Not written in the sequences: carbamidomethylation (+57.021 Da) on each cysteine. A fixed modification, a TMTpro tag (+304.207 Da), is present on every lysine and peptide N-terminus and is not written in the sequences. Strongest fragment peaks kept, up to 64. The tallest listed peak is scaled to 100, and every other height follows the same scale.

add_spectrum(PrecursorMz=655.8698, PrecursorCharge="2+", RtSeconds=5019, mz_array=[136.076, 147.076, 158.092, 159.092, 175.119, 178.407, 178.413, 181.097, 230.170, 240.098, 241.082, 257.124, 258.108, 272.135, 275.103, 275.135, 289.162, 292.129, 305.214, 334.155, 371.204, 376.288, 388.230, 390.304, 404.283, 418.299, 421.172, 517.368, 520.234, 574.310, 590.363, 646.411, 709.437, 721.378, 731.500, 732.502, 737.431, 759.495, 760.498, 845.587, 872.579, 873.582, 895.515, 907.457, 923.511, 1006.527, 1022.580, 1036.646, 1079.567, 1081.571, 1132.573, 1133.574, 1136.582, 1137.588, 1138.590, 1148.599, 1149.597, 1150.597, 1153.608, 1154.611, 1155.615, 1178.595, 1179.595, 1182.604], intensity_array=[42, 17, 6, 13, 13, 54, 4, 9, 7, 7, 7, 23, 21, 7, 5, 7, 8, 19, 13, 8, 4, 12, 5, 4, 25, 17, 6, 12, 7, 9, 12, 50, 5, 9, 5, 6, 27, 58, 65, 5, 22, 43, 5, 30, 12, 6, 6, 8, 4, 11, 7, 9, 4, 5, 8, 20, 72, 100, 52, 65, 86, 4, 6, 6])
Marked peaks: y1 +R (175.119) | y3 +GG (289.162) | y4 +V (388.230) | y5 +W (574.310) | y6 +F (721.378) | y7 +W (907.457) | b1 +V (404.283) | b2 +W (590.363) | b3 +F (737.431) | b4 +W (923.511) | b5 +V (1022.580) | y1-NH3 (158.092) | y3-NH3 (272.135) | y4-NH3 (371.204) | a1 (376.288) | a3 (709.437) | a4 (895.515) | imm W (159.092) | whole tag (305.214)
Sequences that fit:
1. VWFWVGGR - 0.99
Mods: only the fixed ones | Formula: C59[13C]7H92N14[15N]2O12 | Precursor error: -0.4 ppm | Backbone bonds with an ion: 6 of 7 | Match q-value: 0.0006 | Source protein: Interleukin-27 receptor subunit alpha (IL27RA, Q6UWB1) | Species: Homo sapiens | Measured neutral mass: 1309.725 Da | Order not shown by the fragments: none

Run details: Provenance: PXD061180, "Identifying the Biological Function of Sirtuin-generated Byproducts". Biological source: Homo sapiens. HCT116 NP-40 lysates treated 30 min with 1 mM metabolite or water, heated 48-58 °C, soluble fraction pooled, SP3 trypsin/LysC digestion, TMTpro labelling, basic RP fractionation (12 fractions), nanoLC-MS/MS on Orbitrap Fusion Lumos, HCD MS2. Proteins were cut into peptides with trypsin. Instrument: Orbitrap Fusion Lumos, HCD.